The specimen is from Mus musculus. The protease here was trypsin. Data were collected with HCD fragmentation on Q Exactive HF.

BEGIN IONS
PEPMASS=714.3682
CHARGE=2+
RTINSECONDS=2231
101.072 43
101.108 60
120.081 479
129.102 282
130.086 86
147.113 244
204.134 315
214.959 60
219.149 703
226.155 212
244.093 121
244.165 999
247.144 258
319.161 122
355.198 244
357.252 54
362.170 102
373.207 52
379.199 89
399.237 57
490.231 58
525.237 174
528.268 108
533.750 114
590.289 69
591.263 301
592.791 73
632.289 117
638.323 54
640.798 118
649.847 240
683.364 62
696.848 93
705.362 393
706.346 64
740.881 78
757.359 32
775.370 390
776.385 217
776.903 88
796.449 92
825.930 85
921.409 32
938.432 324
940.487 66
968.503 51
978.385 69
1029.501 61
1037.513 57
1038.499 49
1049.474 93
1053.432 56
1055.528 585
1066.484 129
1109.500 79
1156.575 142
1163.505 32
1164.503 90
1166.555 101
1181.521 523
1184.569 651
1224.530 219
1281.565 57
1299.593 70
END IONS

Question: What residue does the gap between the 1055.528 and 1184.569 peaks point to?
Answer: The two peaks differ by 129.041; this matches glutamate (E), residue mass 129.043.

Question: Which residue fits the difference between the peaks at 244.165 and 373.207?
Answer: Observed 129.042, residue mass 129.043, matched to glutamate (E).

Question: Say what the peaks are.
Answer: y1 (147.113), y2 (244.165), y3 (373.207), y6 (632.289), y9 (1029.501), y11²⁺ (649.847), b3 (399.237), b5 (683.364), b6 (796.449), b9 (1055.528), b9²⁺ (528.268), b10 (1184.569), b10²⁺ (592.791), y1-H2O (129.102), y1-NH3 (130.086), y2-H2O (226.155), y3-H2O (355.198), b9-H2O (1037.513), b9-NH3 (1038.499), b10-H2O (1166.555), a10 (1156.575), precursor-H2O²⁺ (705.362), immonium K (101.108), immonium F (120.081)

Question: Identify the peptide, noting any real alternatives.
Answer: ELRHFISGDEPK [99%]

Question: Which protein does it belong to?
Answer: 2',3'-cyclic-nucleotide 3'-phosphodiesterase (Cnp, P16330), residues 221 to 232.

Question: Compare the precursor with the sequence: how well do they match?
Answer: Referenced to the computed m/z of 714.3675, the error is +1.0 ppm.

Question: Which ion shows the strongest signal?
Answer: The ion at m/z 244.165 is y2, corresponding to the last 2 residues (PK), charge 1+.